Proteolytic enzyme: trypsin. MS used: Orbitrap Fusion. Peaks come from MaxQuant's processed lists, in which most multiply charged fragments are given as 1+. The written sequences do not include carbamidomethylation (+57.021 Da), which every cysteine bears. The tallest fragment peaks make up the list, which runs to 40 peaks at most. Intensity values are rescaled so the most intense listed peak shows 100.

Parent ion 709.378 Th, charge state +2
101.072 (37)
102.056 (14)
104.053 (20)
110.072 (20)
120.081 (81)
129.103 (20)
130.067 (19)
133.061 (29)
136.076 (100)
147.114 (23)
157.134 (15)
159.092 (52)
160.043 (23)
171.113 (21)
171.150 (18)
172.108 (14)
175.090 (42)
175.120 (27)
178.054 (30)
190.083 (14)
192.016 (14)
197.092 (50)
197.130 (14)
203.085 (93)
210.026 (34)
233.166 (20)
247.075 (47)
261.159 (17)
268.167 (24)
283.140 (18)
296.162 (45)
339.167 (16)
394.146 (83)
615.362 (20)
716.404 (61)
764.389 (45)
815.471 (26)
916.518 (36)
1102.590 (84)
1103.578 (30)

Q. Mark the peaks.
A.
* 175.120 = y1 +R
* 615.362 = y6
* 716.404 = y7 +T
* 815.471 = y8 +V
* 916.518 = y9 +T
* 1102.590 = y11 +GE
* 203.085 = b2 +MA
* 175.090 = a2
* 102.056 = imm. E
* 104.053 = imm. M

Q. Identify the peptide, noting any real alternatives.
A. MAIGETVTNLAAAR (0.99)

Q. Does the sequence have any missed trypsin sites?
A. Missed cleavages: none.

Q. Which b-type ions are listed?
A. b2.

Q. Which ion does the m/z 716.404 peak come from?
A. The peak at m/z 716.404 is y7: the last 7 residues (TNLAAAR), charge 1+.